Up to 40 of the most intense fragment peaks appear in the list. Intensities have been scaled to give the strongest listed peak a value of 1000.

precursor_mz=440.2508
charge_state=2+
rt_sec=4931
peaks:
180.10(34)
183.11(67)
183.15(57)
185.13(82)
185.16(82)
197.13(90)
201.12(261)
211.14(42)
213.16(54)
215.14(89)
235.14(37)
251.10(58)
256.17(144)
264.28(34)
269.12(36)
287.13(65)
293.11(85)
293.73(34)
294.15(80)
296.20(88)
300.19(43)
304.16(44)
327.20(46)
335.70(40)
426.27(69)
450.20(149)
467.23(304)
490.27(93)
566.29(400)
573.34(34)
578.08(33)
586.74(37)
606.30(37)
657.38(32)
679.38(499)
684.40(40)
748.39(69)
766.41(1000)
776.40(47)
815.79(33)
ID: ISLVYER
ID confidence: 99%
Modifications: none; Precursor error: +1.0 ppm; Explained intensity: 70%
Ions assigned: 183.11 = b2-18; 185.16 = internal LV-28; 201.12 = b2; 213.16 = internal LV; 287.13 = y2-17; 293.11 = internal YE; 296.20 = b3-18; 300.19 = internal SLV; 304.16 = y2; 450.20 = y3-17; 467.23 = y3; 566.29 = y4; 679.38 = y5; 748.39 = y6-18; 766.41 = y6

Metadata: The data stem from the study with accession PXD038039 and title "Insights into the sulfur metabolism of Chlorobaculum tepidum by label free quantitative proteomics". Species: Chlorobaculum tepidum TLS. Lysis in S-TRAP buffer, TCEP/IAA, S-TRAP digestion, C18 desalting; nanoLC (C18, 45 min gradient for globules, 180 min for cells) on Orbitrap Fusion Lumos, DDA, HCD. Conditions of this sample: material: whole cell lysate; time: 40 hours post incubation. Digested with trypsin. Fragmentation used: HCD.